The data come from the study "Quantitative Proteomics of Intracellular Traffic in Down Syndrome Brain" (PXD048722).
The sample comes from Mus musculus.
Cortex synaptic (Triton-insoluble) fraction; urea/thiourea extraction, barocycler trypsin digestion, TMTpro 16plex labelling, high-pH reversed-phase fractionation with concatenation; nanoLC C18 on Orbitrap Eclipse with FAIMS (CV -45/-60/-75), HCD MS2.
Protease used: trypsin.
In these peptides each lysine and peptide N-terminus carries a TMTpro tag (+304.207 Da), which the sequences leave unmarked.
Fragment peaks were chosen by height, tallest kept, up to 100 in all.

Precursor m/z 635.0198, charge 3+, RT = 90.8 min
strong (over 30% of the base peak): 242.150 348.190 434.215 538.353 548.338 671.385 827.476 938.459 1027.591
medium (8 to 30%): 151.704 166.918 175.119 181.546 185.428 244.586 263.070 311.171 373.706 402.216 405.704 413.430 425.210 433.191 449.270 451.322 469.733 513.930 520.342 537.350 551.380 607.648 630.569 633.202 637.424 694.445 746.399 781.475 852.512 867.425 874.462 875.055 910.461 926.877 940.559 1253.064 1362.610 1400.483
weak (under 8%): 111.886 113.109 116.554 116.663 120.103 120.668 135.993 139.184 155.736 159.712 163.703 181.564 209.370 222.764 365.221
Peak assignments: 242.150 int(GAI), 449.270 b2, 451.322 y1, 520.342 a3, 538.353 y2, 548.338 b3, 637.424 y3, 694.445 y4, 746.399 b5-CH4SO, 781.475 y5, 852.512 y6, 867.425 b6, 874.462 b7-CH4SO, 910.461 a7, 938.459 b7
Possible peptides:
#1 GSVM[Oxidation]DGAIASGVSK, 99%
Modified residues: oxidation on M4 | Formula: C68[13C]14H141N17[15N]4O27S | Calculated mass: 1902.0378 Da | Share of listed intensity explained: 36% | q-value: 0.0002 | Source protein: WD repeat-containing protein 20 (Wdr20, Q3UWE6) | Residues: 447-460 | Protein's organism: Mus musculus | Neutral mass: 1902.038 Da | Order not shown by the fragments: G1-S2, M4-G6